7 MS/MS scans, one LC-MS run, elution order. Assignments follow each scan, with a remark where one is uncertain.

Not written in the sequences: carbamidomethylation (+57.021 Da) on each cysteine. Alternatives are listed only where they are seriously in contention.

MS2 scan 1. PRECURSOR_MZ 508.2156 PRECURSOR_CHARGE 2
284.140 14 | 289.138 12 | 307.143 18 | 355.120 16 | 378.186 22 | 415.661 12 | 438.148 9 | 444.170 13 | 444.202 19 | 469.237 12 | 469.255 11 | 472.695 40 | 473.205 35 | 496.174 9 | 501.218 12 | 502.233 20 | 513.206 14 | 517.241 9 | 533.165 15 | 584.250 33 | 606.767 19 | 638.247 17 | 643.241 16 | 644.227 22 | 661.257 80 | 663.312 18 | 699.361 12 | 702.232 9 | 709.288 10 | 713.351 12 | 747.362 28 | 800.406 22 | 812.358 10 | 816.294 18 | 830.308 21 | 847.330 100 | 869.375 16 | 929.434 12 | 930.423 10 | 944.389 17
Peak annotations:
ion	m/z
y2	307.143
y3	444.202
y4	501.218
y5	661.257
y6	847.330
y7	944.389
y7 2+	472.695
b6	709.288
y5-NH3	644.227
y6-NH3	830.308
y6-NH3 2+	415.661
internal PW	284.140
internal CGH	355.120
internal PWC	444.170
internal PWCGH	638.247
Rank 1: APWCGHCK (confidence 0.98)

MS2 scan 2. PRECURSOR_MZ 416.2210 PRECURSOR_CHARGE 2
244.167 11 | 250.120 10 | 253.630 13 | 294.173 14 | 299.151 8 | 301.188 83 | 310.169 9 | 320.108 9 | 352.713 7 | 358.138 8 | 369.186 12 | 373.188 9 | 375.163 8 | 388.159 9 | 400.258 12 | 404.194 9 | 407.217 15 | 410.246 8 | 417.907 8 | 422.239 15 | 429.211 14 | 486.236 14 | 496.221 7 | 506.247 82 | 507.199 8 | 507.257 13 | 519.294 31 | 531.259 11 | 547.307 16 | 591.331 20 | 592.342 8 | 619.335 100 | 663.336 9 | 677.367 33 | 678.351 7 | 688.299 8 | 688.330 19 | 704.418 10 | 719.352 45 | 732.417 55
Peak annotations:
ion	m/z
y3	301.188
y4	400.258
y6	677.367
b5	531.259
parent-H2O 2+	407.217
Rank 1: GPNYVPGK (confidence 0.45)

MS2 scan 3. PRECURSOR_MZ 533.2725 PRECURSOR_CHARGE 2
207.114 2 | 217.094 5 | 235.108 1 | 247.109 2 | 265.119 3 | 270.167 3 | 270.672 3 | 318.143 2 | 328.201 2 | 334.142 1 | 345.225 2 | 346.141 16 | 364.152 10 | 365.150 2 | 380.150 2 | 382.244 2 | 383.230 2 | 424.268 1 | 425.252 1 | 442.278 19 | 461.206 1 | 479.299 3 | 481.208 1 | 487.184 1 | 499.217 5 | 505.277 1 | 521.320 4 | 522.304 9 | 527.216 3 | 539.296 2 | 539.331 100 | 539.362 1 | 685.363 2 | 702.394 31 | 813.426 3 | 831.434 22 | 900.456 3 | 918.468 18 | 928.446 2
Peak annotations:
ion	m/z
y3	345.225
y4	442.278
y5	539.331
y5 2+	270.167
y6	702.394
y7	831.434
y8	918.468
b2	235.108
b3	364.152
b4	527.216
y3-NH3	328.201
y4-H2O	424.268
y4-NH3	425.252
y5-NH3	522.304
y6-NH3	685.363
y7-H2O	813.426
y8-H2O	900.456
b3-H2O	346.141
a2	207.114
a4	499.217
Rank 1: FSEYPPLGR (confidence 0.95)

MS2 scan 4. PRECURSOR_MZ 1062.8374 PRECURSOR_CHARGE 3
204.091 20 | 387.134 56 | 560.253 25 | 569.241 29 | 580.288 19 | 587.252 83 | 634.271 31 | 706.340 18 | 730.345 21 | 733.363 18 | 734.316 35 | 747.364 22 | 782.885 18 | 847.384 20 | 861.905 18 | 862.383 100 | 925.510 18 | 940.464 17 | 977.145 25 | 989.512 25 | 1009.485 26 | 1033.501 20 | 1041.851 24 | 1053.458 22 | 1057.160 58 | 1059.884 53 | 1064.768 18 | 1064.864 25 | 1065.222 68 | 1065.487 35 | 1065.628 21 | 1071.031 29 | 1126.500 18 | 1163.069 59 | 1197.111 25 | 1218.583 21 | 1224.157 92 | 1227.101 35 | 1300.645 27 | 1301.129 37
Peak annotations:
ion	m/z
y19 2+	1071.031
y21 2+	1163.069
y22 2+	1227.101
y23 2+	1300.645
y26 3+	977.145
b3	387.134
b5	587.252
b6	734.316
b7	862.383
y22-NH3 2+	1218.583
b5-H2O	569.241
parent-NH3 3+	1057.160
Rank 1: CPESLFQPSFLGMEVAGIHETTFNSIM(+15.99)K (confidence 0.40); or CPESLFQPSFLGM(+15.99)EVAGIHETTFNSIMK (confidence 0.20)
Too few site-determining ions to place the modification firmly.

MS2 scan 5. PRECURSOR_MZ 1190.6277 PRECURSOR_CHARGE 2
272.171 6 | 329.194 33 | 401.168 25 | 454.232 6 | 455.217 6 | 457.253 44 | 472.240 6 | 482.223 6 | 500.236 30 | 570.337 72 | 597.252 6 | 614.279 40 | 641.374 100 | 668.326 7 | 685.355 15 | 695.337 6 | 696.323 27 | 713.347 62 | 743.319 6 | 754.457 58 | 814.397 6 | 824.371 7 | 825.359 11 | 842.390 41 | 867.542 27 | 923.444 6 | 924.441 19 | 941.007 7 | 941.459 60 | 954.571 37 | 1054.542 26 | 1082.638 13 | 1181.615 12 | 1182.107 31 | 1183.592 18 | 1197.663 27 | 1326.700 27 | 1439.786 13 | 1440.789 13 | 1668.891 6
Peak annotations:
ion	m/z
y2	272.171
y3	329.194
y4	457.253
y5	570.337
y6	641.374
y7	754.457
y8	867.542
y9	954.571
y10	1082.638
y17 2+	941.007
b4	401.168
b5	500.236
b5-H2O	482.223
b6-H2O	597.252
a5	472.240
parent-H2O 2+	1181.615
parent-NH3 2+	1182.107
Rank 1: DGLDVDIEVLDNQSLIALQGPR (confidence 0.95)

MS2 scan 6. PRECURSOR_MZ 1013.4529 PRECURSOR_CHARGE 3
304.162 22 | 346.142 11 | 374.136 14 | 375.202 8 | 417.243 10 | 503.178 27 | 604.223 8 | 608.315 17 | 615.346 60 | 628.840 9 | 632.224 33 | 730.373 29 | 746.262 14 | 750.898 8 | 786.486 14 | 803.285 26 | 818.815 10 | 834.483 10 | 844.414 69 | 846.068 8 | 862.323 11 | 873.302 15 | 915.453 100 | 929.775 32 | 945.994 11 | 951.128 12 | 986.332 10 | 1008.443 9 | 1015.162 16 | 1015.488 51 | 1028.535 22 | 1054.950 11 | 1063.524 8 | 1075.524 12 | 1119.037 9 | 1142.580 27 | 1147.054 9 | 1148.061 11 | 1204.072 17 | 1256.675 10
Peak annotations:
ion	m/z
y2	304.162
y3	417.243
y5	615.346
y6	730.373
y7	844.414
y8	915.453
y9	1028.535
y10	1142.580
y20 2+	1147.054
y21 2+	1204.072
b3	374.136
b4	503.178
b5	632.224
b6	746.262
b7	803.285
a3	346.142
a5	604.223
internal FLN	375.202
Rank 1: (-17.03)-QDFEENGSMENVCLFLNLANDPTIER (confidence 0.99)

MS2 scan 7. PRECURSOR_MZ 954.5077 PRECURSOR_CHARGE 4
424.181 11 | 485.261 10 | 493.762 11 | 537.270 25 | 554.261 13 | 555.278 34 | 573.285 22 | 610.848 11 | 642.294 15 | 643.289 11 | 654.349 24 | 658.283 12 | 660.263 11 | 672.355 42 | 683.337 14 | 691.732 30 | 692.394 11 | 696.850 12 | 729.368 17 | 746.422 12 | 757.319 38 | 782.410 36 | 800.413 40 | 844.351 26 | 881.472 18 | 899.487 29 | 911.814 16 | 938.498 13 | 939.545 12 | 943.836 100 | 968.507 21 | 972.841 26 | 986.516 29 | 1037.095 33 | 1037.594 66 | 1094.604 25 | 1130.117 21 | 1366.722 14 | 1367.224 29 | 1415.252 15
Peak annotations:
ion	m/z
y6	746.422
y19 2+	1037.095
y19 3+	691.732
y20 2+	1094.604
y21 2+	1130.117
y26 2+	1366.722
y27 2+	1415.252
y27 3+	943.836
y28 3+	972.841
b6	573.285
b7	672.355
b8	729.368
b9	800.413
b10	899.487
b11	986.516
b6-H2O	555.278
b7-H2O	654.349
b9-H2O	782.410
b10-H2O	881.472
b11-H2O	968.507
internal PPGGD	424.181
y19 2+ iso1	1037.594
y26 2+ iso1	1367.224
Rank 1: EGSVSIVGAVSPPGGDFADPVTAATLSIVQVFWGLDKK (confidence 0.90)

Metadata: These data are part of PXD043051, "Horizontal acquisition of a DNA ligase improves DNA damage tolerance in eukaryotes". This one is from Adineta vaga. Enzyme used for proteolysis: trypsin. Note that the instrument was timsTOF Pro.